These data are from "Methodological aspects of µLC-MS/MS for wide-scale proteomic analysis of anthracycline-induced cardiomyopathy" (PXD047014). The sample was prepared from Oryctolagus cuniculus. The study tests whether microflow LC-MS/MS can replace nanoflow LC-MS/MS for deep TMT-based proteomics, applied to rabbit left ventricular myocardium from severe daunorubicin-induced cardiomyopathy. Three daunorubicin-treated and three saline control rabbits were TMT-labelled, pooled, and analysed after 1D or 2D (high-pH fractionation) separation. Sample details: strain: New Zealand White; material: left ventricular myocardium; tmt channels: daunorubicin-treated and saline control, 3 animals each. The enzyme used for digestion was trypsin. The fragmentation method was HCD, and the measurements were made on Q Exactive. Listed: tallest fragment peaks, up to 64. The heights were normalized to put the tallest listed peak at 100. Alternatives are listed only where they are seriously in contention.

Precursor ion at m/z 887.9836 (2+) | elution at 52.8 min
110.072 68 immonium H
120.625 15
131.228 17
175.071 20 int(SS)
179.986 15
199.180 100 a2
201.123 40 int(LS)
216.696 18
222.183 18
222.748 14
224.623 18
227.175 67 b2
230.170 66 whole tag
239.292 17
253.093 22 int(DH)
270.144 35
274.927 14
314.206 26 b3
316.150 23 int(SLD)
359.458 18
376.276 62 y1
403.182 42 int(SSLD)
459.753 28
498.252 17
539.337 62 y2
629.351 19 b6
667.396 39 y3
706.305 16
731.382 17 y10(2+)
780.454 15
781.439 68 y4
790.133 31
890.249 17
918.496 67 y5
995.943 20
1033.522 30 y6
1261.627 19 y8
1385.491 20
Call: LLSSLDIDHNQYK(+229.16) [99%]
PTMs: a TMT 6/10/11-plex tag on K13; Theoretical neutral mass: 1773.9464 Da; Error: +3.5 ppm; Intensity explained: 70%; Measured neutral mass: 1773.953 Da